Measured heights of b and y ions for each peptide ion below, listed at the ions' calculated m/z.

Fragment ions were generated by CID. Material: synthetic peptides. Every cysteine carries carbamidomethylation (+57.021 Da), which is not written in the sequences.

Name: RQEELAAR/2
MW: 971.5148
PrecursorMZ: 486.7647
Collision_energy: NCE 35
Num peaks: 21
175.119 639 y1
215.642 31 y4++
246.156 82 y2
272.130 155 b4++
280.164 21 y5++
285.167 93 b2
317.193 278 y3
328.672 41 b5++
344.685 278 y6++
364.190 113 b6++
399.709 196 b7++
408.714 350 y7++
414.210 463 b3
430.277 999 y4
543.252 608 b4
559.320 505 y5
656.336 525 b5
688.362 309 y6
727.373 566 b6
798.410 855 b7
816.421 474 y7

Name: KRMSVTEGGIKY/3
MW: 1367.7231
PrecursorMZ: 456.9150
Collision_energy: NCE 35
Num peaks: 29
182.081 420 y1
240.644 20 y4++
252.142 10 b4++
269.155 40 y5++
285.203 30 b2
301.676 100 b5++
310.176 240 y2
333.676 20 y6++
352.200 190 b6++
384.200 210 y7++
416.721 310 b7++
423.260 60 y3
433.735 50 y8++
445.232 809 b8++
473.742 80 b9++
480.282 150 y4
503.276 40 b4
530.284 659 b10++
537.303 889 y5
542.771 20 y10++
594.332 999 b11++
602.344 340 b5
620.821 50 y11++
666.346 330 y6
703.392 60 b6
767.393 150 y7
832.435 30 b7
946.477 30 b9
1059.562 130 b10

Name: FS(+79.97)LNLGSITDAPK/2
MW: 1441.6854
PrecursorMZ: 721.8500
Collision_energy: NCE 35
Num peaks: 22
244.166 120 y2
315.074 160 b2
366.200 10 y7++
428.158 20 b3
430.230 60 y4
451.253 30 y9++
508.275 10 y10++
531.277 210 y5
542.201 70 b4
644.361 170 y6
648.316 10 y12++
655.285 200 b5
712.307 210 b6
731.393 150 y7
788.415 999 y8
799.339 10 b7
901.499 230 y9
912.423 20 b8
1013.470 20 b9
1015.542 230 y10
1128.497 150 b10
1199.534 130 b11

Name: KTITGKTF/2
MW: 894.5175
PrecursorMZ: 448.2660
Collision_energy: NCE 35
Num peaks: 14
166.086 182 y1
230.150 91 b2
267.134 340 y2
277.153 68 y5++
333.695 23 y6++
343.234 91 b3
365.727 318 b7++
395.229 68 y3
501.303 114 b5
553.298 295 y5
629.398 545 b6
666.382 522 y6
730.446 91 b7
767.430 999 y7

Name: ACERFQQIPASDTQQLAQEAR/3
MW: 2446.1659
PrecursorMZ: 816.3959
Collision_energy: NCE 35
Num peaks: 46
246.156 50 y2
361.118 10 b3
375.199 120 y3
396.677 10 b6++
408.222 10 y7++
460.706 140 b7++
472.251 40 y8++
503.257 340 y4
517.219 310 b4
522.775 30 y9++
565.774 40 b9++
574.294 340 y5
580.289 10 y10++
601.293 90 b10++
623.805 40 y11++
644.809 60 b11++
664.287 20 b5
687.378 180 y6
702.322 60 b12++
707.850 999 y13++
752.846 140 b13++
764.392 120 y14++
792.346 70 b6
880.905 230 b15++
892.450 20 y16++
920.404 170 b7
937.447 390 b16++
943.496 80 y8
965.984 20 y17++
972.965 310 b17++
1033.488 819 b8
1036.995 130 b18++
1044.035 10 y18++
1044.543 50 y9
1101.516 250 b19++
1108.556 10 y19++
1137.034 360 b20++
1159.570 60 y10
1201.578 50 b10
1246.602 60 y11
1288.610 20 b11
1317.639 20 y12
1403.637 20 b12
1414.692 290 y13
1504.685 20 b13
1632.744 10 b14